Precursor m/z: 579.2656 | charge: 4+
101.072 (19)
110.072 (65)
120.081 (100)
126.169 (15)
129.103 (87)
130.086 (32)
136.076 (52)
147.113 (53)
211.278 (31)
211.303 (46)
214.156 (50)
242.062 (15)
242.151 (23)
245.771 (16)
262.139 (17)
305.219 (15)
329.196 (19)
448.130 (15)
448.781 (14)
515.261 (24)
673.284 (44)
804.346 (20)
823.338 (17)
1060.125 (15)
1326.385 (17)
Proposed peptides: {"TREGNDFYHEM[+15.9949]KDSNVLDK": "about even"}
Neutral mass: 2313.033 Da
Explained peaks:
  120.081 F immonium
  129.103 y_1-H2O+
  110.072 H immonium
  147.113 y_1+
  136.076 Y immonium
  673.284 b_6+
  130.086 y_1-NH3+
  262.139 y_2+

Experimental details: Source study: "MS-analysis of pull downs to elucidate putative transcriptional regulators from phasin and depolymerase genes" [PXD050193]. Organism: Cupriavidus necator H16. Sample conditions: strain: Re2058/pCB113 (derived from H16); material: promoter pull-down eluate from crude protein extract; medium: mineral salts medium with canola oil and urea; treatment: promoter DNA pull-down. Digestion enzyme: trypsin. For these measurements the instrument was Q Exactive HF. Where isotope peaks gave a fragment's charge, it was converted to its singly charged m/z.